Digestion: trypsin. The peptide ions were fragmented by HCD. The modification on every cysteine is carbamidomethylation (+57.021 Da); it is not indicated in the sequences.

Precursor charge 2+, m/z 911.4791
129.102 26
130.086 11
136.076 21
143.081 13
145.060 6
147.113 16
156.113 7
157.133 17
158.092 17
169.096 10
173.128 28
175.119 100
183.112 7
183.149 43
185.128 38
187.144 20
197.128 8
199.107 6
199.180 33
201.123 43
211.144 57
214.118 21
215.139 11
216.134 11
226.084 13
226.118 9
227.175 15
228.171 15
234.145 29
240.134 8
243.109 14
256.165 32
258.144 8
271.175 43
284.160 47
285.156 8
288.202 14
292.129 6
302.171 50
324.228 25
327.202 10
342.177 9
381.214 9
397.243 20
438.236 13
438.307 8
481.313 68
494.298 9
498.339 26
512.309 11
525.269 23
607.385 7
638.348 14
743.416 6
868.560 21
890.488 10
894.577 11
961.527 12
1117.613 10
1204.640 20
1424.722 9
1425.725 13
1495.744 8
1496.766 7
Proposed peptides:
  IAAAAGYSGVAFNQNVLR (0.90)
Modifications: none
Calculated mass: 1820.9533 Da
Error: -5.3 ppm
Intensity explained: 35%
Bonds covered: 11 of 17
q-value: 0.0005
Precursor neutral mass: 1820.944 Da
Residues the ladder does not order: I1-A2, G6-Y7, G9-V10, N13-V16
Peak assignments:
129.102 26 ?
130.086 11 ?
136.076 21 immonium Y
143.081 13 ?
145.060 6 ?
147.113 16 ?
156.113 7 ?
157.133 17 a2
158.092 17 y1-NH3
169.096 10 ?
173.128 28 ?
175.119 100 y1
183.112 7 ?
183.149 43 ?
185.128 38 b2
187.144 20 ?
197.128 8 ?
199.107 6 ?
199.180 33 ?
201.123 43 ?
211.144 57 ?
214.118 21 internal-AAA
215.139 11 ?
216.134 11 ?
226.084 13 ?
226.118 9 ?
227.175 15 ?
228.171 15 a3
234.145 29 ?
240.134 8 ?
243.109 14 ?
256.165 32 b3
258.144 8 ?
271.175 43 y2-NH3
284.160 47 ?
285.156 8 internal-AAAA
288.202 14 y2
292.129 6 internal-AGY
302.171 50 ?
324.228 25 ?
327.202 10 b4
342.177 9 internal-QNV
381.214 9 ?
397.243 20 ?
438.236 13 ?
438.307 8 ?
481.313 68 ?
494.298 9 ?
498.339 26 ?
512.309 11 ?
525.269 23 ?
607.385 7 ?
638.348 14 ?
743.416 6 y6
868.560 21 ?
890.488 10 y7
894.577 11 ?
961.527 12 y8
1117.613 10 y10
1204.640 20 y11
1424.722 9 y13
1425.725 13 y13 iso1
1495.744 8 y14
1496.766 7 ?